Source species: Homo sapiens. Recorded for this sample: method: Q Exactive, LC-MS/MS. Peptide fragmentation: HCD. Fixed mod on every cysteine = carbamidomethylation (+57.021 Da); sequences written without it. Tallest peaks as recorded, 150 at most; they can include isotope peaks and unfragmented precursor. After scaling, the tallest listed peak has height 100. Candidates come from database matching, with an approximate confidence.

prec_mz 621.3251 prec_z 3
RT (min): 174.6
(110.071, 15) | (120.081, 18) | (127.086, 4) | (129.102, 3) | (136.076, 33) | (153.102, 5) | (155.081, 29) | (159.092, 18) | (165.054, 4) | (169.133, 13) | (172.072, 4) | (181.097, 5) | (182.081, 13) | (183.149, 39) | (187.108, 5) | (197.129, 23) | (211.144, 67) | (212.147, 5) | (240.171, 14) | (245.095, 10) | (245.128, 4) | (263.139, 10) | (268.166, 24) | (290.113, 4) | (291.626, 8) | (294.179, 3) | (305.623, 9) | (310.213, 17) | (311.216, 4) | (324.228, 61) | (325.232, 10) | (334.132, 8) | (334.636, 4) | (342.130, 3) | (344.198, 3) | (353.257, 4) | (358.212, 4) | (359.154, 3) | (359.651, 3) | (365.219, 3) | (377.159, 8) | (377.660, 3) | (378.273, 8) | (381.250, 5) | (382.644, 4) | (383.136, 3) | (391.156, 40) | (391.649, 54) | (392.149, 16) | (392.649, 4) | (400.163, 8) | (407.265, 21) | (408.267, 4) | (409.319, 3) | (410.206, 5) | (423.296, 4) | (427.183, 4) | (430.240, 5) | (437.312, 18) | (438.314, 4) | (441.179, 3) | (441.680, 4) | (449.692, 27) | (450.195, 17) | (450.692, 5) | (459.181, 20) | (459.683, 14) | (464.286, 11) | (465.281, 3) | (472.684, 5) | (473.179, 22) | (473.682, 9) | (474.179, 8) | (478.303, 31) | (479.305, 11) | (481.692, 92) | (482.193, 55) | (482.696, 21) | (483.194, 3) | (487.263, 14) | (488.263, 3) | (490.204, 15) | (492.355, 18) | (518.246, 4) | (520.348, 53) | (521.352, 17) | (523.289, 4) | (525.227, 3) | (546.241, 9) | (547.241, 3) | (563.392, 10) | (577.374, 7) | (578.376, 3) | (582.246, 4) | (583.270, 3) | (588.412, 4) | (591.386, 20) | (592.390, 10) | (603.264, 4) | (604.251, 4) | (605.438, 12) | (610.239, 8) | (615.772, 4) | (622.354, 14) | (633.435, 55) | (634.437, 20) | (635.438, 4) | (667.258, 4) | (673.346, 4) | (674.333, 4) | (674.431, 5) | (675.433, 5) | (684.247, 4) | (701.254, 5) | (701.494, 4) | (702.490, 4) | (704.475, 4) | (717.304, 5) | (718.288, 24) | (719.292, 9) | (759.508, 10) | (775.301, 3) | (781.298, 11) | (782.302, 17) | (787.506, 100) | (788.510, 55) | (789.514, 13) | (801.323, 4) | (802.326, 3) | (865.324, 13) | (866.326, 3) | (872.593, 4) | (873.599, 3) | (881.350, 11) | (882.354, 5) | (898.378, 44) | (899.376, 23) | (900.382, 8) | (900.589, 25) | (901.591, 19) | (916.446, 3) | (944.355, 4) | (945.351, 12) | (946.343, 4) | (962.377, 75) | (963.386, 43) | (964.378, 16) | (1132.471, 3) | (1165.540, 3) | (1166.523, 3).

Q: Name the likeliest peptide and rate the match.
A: {"IPVPILPGLPM(ox)NNHGNY": 0.99}

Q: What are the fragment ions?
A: 110.071 imm. H; 127.086 internal PG-CO; 136.076 imm. Y; 155.081 internal PG; 169.133 internal PV-CO; 172.072 internal GN; 182.081 y1; 183.149 a2; 197.129 internal PV; 211.144 b2; 212.147 b2 iso1; 245.095 internal PM(ox); 268.166 internal LPG; 294.179 internal PVP; 310.213 b3; 311.216 b3 iso1; 324.228 internal PIL; 325.232 internal PIL iso1; 359.651 y6++; 365.219 internal PGLP; 381.250 internal ILPG; 407.265 b4; 408.267 b4 iso1; 423.296 internal VPIL; 449.692 y8-CH4SO++; 450.195 y8-CH4SO++ iso1; 473.179 y4-NH3; 474.179 y4-NH3 iso1; 478.303 internal PILPG; 479.305 internal PILPG iso1; 481.692 y8++; 482.193 y8++ iso1; 482.696 y8++ iso2; 483.194 y8++ iso3; 490.204 y4; 492.355 a5; 520.348 b5; 521.352 b5 iso1; 591.386 internal PILPGL; 592.390 internal PILPGL iso1; 604.251 y5; 605.438 a6; 610.239 internal PM(ox)NNH; 633.435 b6; 634.437 b6 iso1; 635.438 b6 iso2; 667.258 internal PM(ox)NNHG; 718.288 y6; 719.292 y6 iso1; 759.508 a8; 787.506 b8; 788.510 b8 iso1; 789.514 b8 iso2; 801.323 y7-CH4SO; 802.326 y7-CH4SO iso1; 865.324 y7; 866.326 y7 iso1; 872.593 a9; 873.599 a9 iso1; 898.378 y8-CH4SO; 899.376 y8-CH4SO iso1; 900.382 y8-CH4SO iso2; 900.589 b9; 901.591 b9 iso1; 945.351 y8-NH3; 962.377 y8; 963.386 y8 iso1; 1165.540 y11-CH4SO

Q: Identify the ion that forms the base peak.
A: Identity of m/z 787.506: b8 - the first 8 residues (IPVPILPG), charge 1+.